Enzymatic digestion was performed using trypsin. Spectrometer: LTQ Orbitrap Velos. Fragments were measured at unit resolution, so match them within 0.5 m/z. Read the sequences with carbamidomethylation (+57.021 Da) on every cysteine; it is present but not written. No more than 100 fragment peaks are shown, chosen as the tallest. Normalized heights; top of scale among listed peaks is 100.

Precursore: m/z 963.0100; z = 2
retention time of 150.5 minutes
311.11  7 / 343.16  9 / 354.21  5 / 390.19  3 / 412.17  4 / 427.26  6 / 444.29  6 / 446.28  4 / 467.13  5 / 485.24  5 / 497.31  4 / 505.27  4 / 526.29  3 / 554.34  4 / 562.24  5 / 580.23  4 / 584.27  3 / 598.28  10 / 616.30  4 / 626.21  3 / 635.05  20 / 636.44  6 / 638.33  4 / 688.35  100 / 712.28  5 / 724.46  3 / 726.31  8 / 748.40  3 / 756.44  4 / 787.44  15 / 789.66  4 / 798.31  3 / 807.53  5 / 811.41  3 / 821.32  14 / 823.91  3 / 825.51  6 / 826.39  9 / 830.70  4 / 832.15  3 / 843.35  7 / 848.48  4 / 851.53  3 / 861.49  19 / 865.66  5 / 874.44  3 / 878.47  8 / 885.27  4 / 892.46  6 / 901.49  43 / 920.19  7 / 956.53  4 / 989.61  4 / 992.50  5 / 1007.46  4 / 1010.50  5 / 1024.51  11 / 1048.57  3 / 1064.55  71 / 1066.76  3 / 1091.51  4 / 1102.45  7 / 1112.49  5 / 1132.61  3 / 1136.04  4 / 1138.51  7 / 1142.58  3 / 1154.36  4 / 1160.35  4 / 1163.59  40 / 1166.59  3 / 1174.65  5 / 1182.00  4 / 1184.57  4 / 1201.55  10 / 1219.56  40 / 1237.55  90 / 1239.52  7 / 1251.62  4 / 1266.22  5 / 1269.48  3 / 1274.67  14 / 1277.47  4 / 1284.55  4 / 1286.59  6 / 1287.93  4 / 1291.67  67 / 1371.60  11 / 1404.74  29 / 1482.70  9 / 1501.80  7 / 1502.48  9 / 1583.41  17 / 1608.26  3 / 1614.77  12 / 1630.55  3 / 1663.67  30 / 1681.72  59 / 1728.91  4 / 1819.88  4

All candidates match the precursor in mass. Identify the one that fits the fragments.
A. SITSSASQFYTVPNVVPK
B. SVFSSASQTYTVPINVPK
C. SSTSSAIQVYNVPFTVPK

C, peptide SSTSSAIQVYNVPFTVPK. Matched b and y ions by option: 4 for A, 2 for B and 15 for C.

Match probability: 0.99
Peak labels: 343.16 is y3, 427.26 is y4-NH3, 444.29 is y4, 616.30 is b7-H2O, 688.35 is y6, 787.44 is y7, 825.51 is y15²⁺, 843.35 is b9-H2O, 861.49 is b9, 901.49 is y8, 1007.46 is b10-NH3, 1024.51 is b10, 1064.55 is y9, 1138.51 is b11, 1163.59 is y10, 1219.56 is b12-H2O, 1237.55 is b12, 1274.67 is y11-NH3, 1291.67 is y11, 1404.74 is y12, 1681.72 is b16, 1819.88 is y17-H2O